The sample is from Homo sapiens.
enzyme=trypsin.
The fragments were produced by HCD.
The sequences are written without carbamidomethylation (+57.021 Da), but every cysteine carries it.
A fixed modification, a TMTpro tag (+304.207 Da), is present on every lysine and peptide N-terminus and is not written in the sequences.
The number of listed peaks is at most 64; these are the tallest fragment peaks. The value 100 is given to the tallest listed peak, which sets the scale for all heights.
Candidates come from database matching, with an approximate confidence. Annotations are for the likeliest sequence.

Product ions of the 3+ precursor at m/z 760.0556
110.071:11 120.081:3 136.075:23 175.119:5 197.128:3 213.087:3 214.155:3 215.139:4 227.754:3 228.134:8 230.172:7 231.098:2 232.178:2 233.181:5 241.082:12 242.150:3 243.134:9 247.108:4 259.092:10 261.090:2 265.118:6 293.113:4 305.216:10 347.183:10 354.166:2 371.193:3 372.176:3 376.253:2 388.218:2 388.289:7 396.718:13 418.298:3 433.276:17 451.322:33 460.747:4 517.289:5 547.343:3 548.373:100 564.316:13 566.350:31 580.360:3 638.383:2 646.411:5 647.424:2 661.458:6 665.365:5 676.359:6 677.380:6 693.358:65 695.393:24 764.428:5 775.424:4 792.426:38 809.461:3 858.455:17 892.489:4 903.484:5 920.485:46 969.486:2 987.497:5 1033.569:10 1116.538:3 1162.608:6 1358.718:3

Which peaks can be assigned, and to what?
136.075 (immonium Y), 214.155 (internal QL-CO), 215.139 (internal LE-CO), 228.134 (internal VQ), 231.098 (internal EE-CO), 241.082 (internal EE-H2O), 242.150 (internal QL), 243.134 (internal LE), 259.092 (internal EE), 261.090 (internal ME), 265.118 (internal EY-CO), 293.113 (internal EY), 305.216 (cleaved tag), 354.166 (internal LEE-H2O), 371.193 (internal QLE), 372.176 (internal LEE), 433.276 (b1+), 451.322 (y1+), 564.316 (b2+), 566.350 (y2+), 665.365 (a3+), 677.380 (y3-H2O+), 693.358 (b3+), 695.393 (y3+), 764.428 (a4+), 792.426 (b4+), 858.455 (y4+), 892.489 (a5+), 920.485 (b5+), 969.486 (y5-H2O+), 987.497 (y5+), 1033.569 (b6+), 1116.538 (y6+), 1162.608 (b7+)

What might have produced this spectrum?
QMEVQLEEEYEDK (confident)

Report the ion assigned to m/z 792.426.
m/z 792.426 represents b4+, namely the first 4 residues (QMEV), charge 1+.

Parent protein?
Unconventional myosin-XVIIIa (MYO18A, Q92614), residues 1610 to 1622.

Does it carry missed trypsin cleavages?
Zero missed sites.